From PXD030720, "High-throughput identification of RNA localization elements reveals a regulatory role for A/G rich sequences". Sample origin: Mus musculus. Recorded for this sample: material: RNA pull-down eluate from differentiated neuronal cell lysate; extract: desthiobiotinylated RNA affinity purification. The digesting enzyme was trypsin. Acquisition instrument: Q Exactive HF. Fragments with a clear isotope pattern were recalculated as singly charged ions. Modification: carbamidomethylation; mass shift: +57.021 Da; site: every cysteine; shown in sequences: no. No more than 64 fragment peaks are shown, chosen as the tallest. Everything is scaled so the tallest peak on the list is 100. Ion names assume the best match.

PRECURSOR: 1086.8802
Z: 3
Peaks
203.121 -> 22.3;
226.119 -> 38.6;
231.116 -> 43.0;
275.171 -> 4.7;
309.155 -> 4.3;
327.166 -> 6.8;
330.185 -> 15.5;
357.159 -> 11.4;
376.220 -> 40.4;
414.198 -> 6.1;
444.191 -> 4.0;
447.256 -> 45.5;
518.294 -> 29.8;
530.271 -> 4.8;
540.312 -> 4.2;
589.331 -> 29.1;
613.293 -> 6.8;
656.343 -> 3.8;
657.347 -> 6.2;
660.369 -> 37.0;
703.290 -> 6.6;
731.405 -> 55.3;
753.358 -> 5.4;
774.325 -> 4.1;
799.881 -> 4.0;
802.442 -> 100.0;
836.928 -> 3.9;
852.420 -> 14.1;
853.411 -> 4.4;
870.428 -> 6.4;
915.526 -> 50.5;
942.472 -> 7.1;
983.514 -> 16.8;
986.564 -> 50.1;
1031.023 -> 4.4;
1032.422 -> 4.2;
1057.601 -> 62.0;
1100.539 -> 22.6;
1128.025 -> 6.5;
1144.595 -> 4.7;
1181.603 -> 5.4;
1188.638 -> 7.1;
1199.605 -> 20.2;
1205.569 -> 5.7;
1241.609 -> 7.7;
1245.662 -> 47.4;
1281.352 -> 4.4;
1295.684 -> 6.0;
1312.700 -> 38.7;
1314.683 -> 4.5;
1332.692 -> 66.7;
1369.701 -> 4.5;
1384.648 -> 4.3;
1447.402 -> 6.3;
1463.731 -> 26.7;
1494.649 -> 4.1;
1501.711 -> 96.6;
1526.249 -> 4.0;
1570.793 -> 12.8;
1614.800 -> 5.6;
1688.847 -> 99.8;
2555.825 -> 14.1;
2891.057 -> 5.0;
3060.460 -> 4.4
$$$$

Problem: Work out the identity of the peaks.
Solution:
y2 275.171
y3 376.220
y4 447.256
y5 518.294
y6 589.331
y7 660.369
y8 731.405
y9 802.442
y10 915.526
y11 986.564
y12 1057.601
y13 1188.638
y14 1245.662
y15 1332.692
y16 1463.731
y18 1688.847
b2 231.116
b3 330.185
b6 656.343
b9 942.472
b11 1100.539
b12 1199.605
b13 1312.700
b16 1570.793
y15-H2O 1314.683
b12-H2O 1181.603
a2 203.121
int. PQ 226.119
int. PTQ-H2O 309.155
int. PTQ 327.166
int. PQM 357.159
int. PTQS 414.198
int. PQMS 444.191
int. PTQSAQ 613.293

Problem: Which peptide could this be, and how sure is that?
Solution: {"MVVPTQSAQGTVIGSNPQMSGMAALAAAAAATQK": 0.99}

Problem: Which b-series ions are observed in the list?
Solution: b2, b3, b6, b9, b11, b12, b13 and b16.

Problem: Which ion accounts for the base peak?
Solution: It is y9 at m/z 802.442: the last 9 residues (AAAAAATQK), charge 1+.